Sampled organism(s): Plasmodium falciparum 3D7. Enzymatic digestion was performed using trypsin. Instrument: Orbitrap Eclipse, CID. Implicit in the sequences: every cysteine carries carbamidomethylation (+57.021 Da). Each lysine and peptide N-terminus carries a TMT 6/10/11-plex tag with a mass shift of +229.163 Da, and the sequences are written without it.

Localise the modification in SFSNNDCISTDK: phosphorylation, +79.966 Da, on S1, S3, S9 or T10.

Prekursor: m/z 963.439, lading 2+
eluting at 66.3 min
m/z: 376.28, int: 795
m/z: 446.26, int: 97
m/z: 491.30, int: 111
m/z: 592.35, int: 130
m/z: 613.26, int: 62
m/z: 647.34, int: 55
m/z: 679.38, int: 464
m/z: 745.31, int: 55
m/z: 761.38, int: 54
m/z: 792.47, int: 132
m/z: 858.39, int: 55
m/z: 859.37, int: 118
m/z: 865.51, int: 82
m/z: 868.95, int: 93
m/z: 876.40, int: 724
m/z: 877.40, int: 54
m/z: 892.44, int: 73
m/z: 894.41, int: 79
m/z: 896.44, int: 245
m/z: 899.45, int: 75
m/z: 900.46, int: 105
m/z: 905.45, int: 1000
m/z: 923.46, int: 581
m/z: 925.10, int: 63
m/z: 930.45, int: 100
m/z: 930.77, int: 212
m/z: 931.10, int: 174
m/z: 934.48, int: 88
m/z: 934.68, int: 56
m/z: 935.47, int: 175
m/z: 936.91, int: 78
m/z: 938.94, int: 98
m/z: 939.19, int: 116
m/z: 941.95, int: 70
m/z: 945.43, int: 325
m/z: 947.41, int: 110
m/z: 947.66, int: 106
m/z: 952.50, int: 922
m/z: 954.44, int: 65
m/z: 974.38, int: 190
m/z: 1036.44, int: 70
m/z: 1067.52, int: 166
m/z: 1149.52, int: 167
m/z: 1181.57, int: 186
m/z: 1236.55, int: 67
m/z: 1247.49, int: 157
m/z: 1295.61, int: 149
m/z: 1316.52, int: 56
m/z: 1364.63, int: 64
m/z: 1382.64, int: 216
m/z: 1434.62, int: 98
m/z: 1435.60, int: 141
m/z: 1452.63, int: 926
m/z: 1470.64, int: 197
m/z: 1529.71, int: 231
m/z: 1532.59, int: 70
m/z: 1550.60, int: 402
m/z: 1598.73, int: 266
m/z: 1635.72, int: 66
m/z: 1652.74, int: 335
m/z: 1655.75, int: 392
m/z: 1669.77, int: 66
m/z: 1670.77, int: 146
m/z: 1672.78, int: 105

The site that agrees with y10 at 1382.64 and y11 at 1529.71 is S1 and not S3. The ions y4 at 679.38, y6 at 952.50 and y11 at 1529.71 fit S1 and not S9. What is seen for y4 at 679.38, y6 at 952.50 and y11 at 1529.71 fits S1 and does not fit T10. The residue carrying it is S1: S(ph)FSNNDCISTDK.

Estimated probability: 0.99
Fragment assignments: 1452.63 [b11-H3PO4]; 952.50 [y6]; 376.28 [y1]; 876.40 [b6-H3PO4]; 679.38 [y4]; 1550.60 [b11]; 1529.71 [y11]; 1382.64 [y10]; 974.38 [b6]; 1181.57 [y8]; 935.47 [y6-NH3]; 1149.52 [b8-H3PO4]; 1067.52 [y7]; 1247.49 [b8]; 1295.61 [y9]; 792.47 [y5]; 592.35 [y3]; 491.30 [y2]; 446.26 [b2-H3PO4]; 934.48 [y6-H2O]; 1532.59 [b11-H2O]; 1036.44 [b7-H3PO4]; 1236.55 [b9-H3PO4]; 954.44 [parent-H2O^2]; 1364.63 [y10-H2O]; 613.26 [b3-H2O]; 1316.52 [b9-H2O]; 647.34 [b4-H3PO4]; 745.31 [b4]; 761.38 [b5-H3PO4]